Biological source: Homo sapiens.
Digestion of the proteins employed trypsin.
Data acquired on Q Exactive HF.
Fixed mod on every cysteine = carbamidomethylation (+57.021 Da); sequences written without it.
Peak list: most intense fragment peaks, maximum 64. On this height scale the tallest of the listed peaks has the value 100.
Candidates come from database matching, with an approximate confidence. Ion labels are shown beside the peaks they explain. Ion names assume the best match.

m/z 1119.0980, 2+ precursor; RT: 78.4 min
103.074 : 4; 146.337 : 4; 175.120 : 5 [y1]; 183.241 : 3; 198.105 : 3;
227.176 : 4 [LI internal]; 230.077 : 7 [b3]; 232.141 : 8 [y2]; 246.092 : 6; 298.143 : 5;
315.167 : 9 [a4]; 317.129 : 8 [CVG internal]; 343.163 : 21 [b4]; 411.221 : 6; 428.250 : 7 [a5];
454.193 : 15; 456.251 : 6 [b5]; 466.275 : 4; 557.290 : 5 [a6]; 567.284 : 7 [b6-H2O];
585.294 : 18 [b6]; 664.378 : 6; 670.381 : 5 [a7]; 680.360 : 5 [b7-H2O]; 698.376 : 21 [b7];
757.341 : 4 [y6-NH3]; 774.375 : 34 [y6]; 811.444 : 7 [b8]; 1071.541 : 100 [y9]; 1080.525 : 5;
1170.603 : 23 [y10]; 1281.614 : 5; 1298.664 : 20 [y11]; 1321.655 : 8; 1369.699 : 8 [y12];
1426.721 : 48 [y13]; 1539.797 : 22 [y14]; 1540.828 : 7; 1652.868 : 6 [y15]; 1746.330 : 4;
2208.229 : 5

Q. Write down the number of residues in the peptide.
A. The peptide is 21 residues long.

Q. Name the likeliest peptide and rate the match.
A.
* GGDLIEILGAQVPSLPWCVGR [very likely, 90%]

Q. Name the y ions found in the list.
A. y1, y2, y6, y9, y10, y11, y12, y13, y14 and y15.